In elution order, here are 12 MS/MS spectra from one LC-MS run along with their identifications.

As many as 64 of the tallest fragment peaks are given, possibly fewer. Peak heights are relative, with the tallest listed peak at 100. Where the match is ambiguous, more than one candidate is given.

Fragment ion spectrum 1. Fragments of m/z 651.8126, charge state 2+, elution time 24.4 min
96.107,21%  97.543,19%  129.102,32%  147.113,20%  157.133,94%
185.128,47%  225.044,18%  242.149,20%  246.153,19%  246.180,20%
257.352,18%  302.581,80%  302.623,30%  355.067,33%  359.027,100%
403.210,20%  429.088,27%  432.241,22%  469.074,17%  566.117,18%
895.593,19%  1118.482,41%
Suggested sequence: ALGEGDNDVGEVK, 0.90
PTMs: none
Error: +0.6 ppm
Matched intensity: 40%
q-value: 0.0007
Peak identities:
* 147.11 = y1
* 246.18 = y2
* 432.24 = y4
* 1118.48 = y11
* 185.13 = b2
* 242.15 = b3
* 129.10 = y1-H2O
* 157.13 = a2

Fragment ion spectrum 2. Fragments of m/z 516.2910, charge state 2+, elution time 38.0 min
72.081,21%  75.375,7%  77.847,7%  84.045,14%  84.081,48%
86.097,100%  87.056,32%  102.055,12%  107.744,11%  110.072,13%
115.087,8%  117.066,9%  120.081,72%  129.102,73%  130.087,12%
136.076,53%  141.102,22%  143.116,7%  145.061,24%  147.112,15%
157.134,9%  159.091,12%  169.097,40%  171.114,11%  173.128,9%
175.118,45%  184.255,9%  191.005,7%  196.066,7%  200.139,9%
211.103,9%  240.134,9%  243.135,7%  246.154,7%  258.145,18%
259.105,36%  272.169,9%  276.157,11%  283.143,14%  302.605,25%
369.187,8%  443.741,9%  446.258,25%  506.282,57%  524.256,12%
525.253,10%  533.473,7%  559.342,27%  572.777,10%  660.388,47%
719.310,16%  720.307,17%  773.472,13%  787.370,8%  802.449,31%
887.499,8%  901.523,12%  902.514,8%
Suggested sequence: SGNLTLGLEK, 0.99
PTMs: none
Error: +1.5 ppm
Matched intensity: 44%
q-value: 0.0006
Peak identities:
* 147.11 = y1
* 276.16 = y2
* 446.26 = y4
* 559.34 = y5
* 660.39 = y6
* 773.47 = y7
* 145.06 = b2
* 259.11 = b3
* 129.10 = y1-H2O
* 130.09 = y1-NH3
* 258.15 = y2-H2O
* 117.07 = a2
* 84.05 = E-H2O immonium
* 84.08 = K-NH3 immonium
* 86.10 = L/I immonium
* 87.06 = N immonium
* 102.06 = E immonium

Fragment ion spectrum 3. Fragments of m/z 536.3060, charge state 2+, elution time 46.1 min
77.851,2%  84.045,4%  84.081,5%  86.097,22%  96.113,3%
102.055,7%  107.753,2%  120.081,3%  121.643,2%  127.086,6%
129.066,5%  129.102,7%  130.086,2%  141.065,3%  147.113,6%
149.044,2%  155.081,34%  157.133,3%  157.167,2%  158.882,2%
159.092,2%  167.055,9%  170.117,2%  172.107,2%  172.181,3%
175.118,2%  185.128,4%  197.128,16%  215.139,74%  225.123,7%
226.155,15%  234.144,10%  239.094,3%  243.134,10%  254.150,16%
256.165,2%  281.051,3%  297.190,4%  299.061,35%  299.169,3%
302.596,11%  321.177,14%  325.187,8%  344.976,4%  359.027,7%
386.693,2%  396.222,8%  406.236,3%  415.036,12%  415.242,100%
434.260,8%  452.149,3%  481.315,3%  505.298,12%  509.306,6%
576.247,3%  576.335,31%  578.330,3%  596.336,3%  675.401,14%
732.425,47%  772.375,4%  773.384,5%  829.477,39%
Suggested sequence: ELPGVAALSSK, 0.99
PTMs: none
Error: +0.3 ppm
Matched intensity: 74%
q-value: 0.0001
Peak identities:
* 147.11 = y1
* 234.14 = y2
* 321.18 = y3
* 434.26 = y4
* 505.30 = y5
* 576.34 = y6
* 675.40 = y7
* 732.43 = y8
* 829.48 = y9
* 415.24 = y9(2+)
* 243.13 = b2
* 129.10 = y1-H2O
* 130.09 = y1-NH3
* 406.24 = y9-H2O(2+)
* 225.12 = b2-H2O
* 102.06 = a1
* 215.14 = a2
* 127.09 = internal-PG-CO
* 155.08 = internal-PG
* 157.13 = internal-AL-CO
* 185.13 = internal-AL
* 254.15 = internal-PGV
* 256.17 = internal-AAL
* 299.17 = internal-GVAA
* 325.19 = internal-PGVA
* 396.22 = internal-PGVAA
* 509.31 = internal-PGVAAL
* 84.05 = E-H2O immonium
* 84.08 = K-NH3 immonium
* 86.10 = L/I immonium

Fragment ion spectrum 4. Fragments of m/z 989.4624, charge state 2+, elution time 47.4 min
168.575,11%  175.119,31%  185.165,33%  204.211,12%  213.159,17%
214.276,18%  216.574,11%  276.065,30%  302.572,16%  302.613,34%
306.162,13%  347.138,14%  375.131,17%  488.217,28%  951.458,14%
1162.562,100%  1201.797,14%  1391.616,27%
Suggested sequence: VIC[Carbamidomethyl]DVNDPNGWEEFKR, 0.90
PTMs: carbamidomethylation on C3
Error: +2.6 ppm
Matched intensity: 68%
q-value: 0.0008
Peak identities:
* 175.12 = y1
* 951.46 = y7
* 1162.56 = y9
* 1391.62 = y11
* 213.16 = b2
* 488.22 = b4
* 185.17 = a2
* 276.07 = internal-C[Carbamidomethyl]D
* 375.13 = internal-C[Carbamidomethyl]DV

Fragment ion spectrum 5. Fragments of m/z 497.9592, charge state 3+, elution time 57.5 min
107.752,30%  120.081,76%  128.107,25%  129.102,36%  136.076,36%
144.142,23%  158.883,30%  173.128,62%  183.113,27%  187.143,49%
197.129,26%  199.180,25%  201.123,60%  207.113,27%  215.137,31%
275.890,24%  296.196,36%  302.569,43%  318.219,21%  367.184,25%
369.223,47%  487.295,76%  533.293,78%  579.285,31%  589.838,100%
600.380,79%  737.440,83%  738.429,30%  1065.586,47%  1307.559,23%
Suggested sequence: VTILGGDVHLAAIGR, 0.90
PTMs: none
Error: -0.8 ppm
Matched intensity: 61%
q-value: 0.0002
Peak identities:
* 487.30 = y5
* 600.38 = y6
* 737.44 = y7
* 369.22 = y7(2+)
* 1065.59 = y11
* 533.29 = y11(2+)
* 589.84 = y12(2+)
* 201.12 = b2
* 183.11 = b2-H2O
* 296.20 = b3-H2O
* 173.13 = a2
* 187.14 = internal-TI-CO
* 197.13 = internal-TI-H2O
* 215.14 = internal-TI

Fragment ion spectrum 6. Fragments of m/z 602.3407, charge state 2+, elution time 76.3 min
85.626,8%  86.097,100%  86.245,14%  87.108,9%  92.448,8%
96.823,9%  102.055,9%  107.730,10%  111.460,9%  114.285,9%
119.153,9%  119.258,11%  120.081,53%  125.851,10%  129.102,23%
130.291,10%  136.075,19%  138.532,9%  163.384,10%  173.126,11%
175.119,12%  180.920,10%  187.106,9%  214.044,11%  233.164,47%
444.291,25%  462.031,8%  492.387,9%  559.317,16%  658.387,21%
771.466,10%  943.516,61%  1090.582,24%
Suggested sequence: IFGDLVDIGVR, 0.99
PTMs: none
Error: +0.8 ppm
Matched intensity: 60%
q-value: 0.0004
Peak identities:
* 175.12 = y1
* 444.29 = y4
* 559.32 = y5
* 658.39 = y6
* 771.47 = y7
* 943.52 = y9
* 1090.58 = y10
* 233.16 = a2
* 86.10 = L/I immonium
* 120.08 = F immonium

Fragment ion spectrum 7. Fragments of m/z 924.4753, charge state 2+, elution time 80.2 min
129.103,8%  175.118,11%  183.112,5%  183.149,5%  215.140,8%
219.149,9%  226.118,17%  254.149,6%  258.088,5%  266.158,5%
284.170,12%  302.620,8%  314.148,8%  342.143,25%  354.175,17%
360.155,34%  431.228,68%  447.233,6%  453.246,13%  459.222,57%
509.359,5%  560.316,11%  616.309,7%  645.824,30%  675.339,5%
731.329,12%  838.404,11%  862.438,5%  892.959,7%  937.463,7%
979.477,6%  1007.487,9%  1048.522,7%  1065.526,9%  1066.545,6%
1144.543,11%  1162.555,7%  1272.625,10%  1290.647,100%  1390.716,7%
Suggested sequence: [Gln->pyro-Glu]-QTFVVPQQVYDLYHK, 0.90
PTMs: cyclisation to pyroglutamate on the N-terminus
Error: +5.8 ppm
Matched intensity: 77%
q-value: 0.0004
Peak identities:
* 284.17 = y2
* 447.23 = y3
* 560.32 = y4
* 675.34 = y5
* 838.40 = y6
* 937.46 = y7
* 1065.53 = y8
* 1290.65 = y10
* 645.82 = y10(2+)
* 360.16 = b3
* 459.22 = b4
* 129.10 = y1-H2O
* 266.16 = y2-H2O
* 1272.63 = y10-H2O
* 342.14 = b3-H2O
* 431.23 = a4
* 226.12 = internal-PQ
* 354.18 = internal-PQQ
* 453.25 = internal-VPQQ
* 616.31 = internal-PQQVY
* 731.33 = internal-PQQVYD

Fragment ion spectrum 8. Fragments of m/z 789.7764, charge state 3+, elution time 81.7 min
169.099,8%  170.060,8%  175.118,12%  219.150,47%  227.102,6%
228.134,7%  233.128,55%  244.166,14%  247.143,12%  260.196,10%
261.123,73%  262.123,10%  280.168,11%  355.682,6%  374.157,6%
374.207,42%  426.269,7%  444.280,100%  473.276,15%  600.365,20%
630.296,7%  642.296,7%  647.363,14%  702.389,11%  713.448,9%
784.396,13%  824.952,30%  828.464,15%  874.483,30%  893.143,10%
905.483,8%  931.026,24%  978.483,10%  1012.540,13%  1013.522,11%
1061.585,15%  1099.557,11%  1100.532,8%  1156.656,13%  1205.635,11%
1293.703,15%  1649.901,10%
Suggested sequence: FVPYLVAGVQHSLQDIGVPSLK, 0.90
PTMs: none
Error: +3.2 ppm
Matched intensity: 70%
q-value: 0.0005
Peak identities:
* 260.20 = y2
* 444.28 = y4
* 600.37 = y6
* 713.45 = y7
* 1156.66 = y11
* 1293.70 = y12
* 647.36 = y12(2+)
* 824.95 = y16(2+)
* 874.48 = y17(2+)
* 931.03 = y18(2+)
* 247.14 = b2
* 426.27 = y4-H2O
* 702.39 = y13-H2O(2+)
* 219.15 = a2
* 228.13 = internal-VQ
* 233.13 = internal-PY-CO
* 261.12 = internal-PY
* 374.21 = internal-PYL
* 473.28 = internal-VPYL

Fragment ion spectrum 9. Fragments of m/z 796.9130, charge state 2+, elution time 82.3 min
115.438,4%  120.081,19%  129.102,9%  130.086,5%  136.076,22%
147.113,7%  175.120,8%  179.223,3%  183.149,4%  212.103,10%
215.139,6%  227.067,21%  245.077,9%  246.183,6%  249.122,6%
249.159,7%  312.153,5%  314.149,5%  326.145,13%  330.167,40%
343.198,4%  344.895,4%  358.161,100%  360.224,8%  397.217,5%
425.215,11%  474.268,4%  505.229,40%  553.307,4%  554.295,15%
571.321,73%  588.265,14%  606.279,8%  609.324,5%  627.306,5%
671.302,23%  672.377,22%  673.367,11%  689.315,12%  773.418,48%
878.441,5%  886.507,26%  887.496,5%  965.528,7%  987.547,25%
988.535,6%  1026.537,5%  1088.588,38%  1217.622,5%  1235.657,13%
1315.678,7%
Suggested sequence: [Acetyl]-SDLFTTITTPNNVK, 0.99
PTMs: acetylation on the N-terminus
Error: +1.3 ppm
Matched intensity: 78%
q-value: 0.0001
Peak identities:
* 147.11 = y1
* 246.18 = y2
* 360.22 = y3
* 474.27 = y4
* 571.32 = y5
* 773.42 = y7
* 886.51 = y8
* 987.55 = y9
* 1088.59 = y10
* 1235.66 = y11
* 245.08 = b2
* 358.16 = b3
* 505.23 = b4
* 606.28 = b5
* 129.10 = y1-H2O
* 130.09 = y1-NH3
* 343.20 = y3-NH3
* 554.30 = y5-NH3
* 609.32 = y11-H2O(2+)
* 227.07 = b2-H2O
* 588.27 = b5-H2O
* 689.32 = b6-H2O
* 330.17 = a3
* 212.10 = internal-PN
* 215.14 = internal-TI
* 249.12 = internal-FT
* 326.15 = internal-PNN
* 425.22 = internal-PNNV
* 120.08 = F immonium

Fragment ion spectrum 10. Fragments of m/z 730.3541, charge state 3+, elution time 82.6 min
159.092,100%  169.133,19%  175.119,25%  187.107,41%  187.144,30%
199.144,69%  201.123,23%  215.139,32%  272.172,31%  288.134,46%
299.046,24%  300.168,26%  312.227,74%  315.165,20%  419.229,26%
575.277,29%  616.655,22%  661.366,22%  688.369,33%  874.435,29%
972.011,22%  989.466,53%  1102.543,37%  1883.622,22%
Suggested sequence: LSNEDWDKVIDWINENAK, 0.90
PTMs: none
Error: -1.5 ppm
Matched intensity: 38%
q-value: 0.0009
Peak identities:
* 575.28 = y5
* 688.37 = y6
* 874.44 = y7
* 989.47 = y8
* 1102.54 = y9
* 201.12 = b2
* 315.17 = b3
* 159.09 = W immonium

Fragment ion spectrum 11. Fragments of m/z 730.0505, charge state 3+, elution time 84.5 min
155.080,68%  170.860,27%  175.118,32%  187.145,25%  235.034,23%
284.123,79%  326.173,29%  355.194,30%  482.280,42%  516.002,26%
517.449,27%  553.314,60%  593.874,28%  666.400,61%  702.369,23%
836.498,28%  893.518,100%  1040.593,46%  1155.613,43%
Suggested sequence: GPEVLSTFTTDFGGILAGLHR, 0.99
PTMs: none
Error: -1.3 ppm
Matched intensity: 70%
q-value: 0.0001
Peak identities:
* 175.12 = y1
* 482.28 = y4
* 553.31 = y5
* 666.40 = y6
* 836.50 = y8
* 893.52 = y9
* 1040.59 = y10
* 1155.61 = y11
* 155.08 = b2
* 284.12 = b3

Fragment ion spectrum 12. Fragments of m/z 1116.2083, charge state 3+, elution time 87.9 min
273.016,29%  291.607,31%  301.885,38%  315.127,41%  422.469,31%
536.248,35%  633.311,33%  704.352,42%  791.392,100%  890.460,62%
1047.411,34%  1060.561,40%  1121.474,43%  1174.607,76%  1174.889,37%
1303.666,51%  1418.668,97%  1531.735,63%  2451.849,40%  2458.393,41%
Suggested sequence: NFTVGDATGEEPVSGIVAAIDENGLVSALDETR, 0.90
PTMs: none
Error: -5.4 ppm
Matched intensity: 63%
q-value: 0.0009
Peak identities:
* 633.31 = y5
* 704.35 = y6
* 791.39 = y7
* 890.46 = y8
* 1060.56 = y10
* 1174.61 = y11
* 1303.67 = y12
* 1418.67 = y13
* 1531.74 = y14
* 1121.47 = b11

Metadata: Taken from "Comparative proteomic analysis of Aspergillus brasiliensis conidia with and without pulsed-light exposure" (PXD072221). organism=Aspergillus brasiliensis CBS 101740. Experimental condition: strain: CBS 101740; material: conidia; treatment: untreated control; dose: 0 J/cm2. Protease: trypsin. The data come from Q Exactive HF.